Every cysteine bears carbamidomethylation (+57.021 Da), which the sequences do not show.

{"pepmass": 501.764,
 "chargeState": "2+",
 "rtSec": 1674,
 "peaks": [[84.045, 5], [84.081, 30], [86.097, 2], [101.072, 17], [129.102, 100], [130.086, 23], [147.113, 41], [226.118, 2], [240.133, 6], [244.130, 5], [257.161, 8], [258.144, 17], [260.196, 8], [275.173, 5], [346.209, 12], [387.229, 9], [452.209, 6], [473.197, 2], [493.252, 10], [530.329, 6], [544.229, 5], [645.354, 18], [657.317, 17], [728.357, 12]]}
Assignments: 147.113 y1 +K, 275.173 y2 +Q, 346.209 y3 +A, 530.329 y5 +AL, 645.354 y6 +D, 387.229 y7++ +K, 473.197 b5, 544.229 b6 +A, 657.317 b7 +L, 728.357 b8 +A, 129.102 y1-H2O, 130.086 y1-NH3, 257.161 y2-H2O, 258.144 y2-NH3, 493.252 prec-NH3++, 244.130 DK internal, 84.045 Imm-Q-NH3, 84.081 Imm-K-NH3, 86.097 Imm-L/I, 101.072 Imm-Q
Matches:
* GGDKDALAQK 99%
Modified residues: none; Elemental formula: C41H71N13O16; Monoisotopic mass: 1001.5142 Da; Share of listed intensity explained: 94%; Cleavages seen: 7 of 9; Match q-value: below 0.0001; Source protein: Ribosome-binding ATPase YchF (ychF, Q88PX9)

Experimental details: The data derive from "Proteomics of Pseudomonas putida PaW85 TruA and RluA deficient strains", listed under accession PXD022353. This one is from Pseudomonas putida KT2440. Digestion was done with trypsin. Run on LTQ Orbitrap XL.